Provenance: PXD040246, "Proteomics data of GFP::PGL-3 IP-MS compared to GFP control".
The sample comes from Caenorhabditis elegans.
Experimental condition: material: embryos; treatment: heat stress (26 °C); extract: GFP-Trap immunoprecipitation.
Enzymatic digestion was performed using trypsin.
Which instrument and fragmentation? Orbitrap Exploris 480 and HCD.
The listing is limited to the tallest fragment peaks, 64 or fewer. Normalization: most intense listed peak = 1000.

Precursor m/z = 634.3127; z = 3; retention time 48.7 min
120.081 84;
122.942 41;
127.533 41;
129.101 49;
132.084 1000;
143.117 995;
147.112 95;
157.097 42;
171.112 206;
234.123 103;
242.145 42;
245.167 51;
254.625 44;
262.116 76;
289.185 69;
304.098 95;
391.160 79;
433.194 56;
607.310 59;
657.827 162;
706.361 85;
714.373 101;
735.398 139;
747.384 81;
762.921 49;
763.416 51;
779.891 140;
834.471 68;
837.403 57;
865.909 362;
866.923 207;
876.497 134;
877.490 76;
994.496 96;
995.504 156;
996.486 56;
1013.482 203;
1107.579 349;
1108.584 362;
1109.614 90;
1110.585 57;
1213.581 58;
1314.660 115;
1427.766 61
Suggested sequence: AVGDMLTSIHELTEQEK
Certainty: 99%
Runners-up: n/a
Modified residues: none; Calculated mass: 1899.9248 Da; Error: -4.5 ppm; Intensity explained: 41%; Cleavages seen: 9 of 16; Taxon: Caenorhabditis elegans; Neutral mass: 1899.916 Da
Labelled peaks: 147.11 is y1 +K | 747.38 is y6 | 1013.48 is y8 +HE | 607.31 is y10++ +SI | 1314.66 is y11 +T | 657.83 is y11++ | 714.37 is y12++ +L | 779.89 is y13++ +M | 837.40 is y14++ +D | 865.91 is y15++ +G | 171.11 is b2 +AV | 129.10 is y1-H2O | 143.12 is a2 | 157.10 is int. VG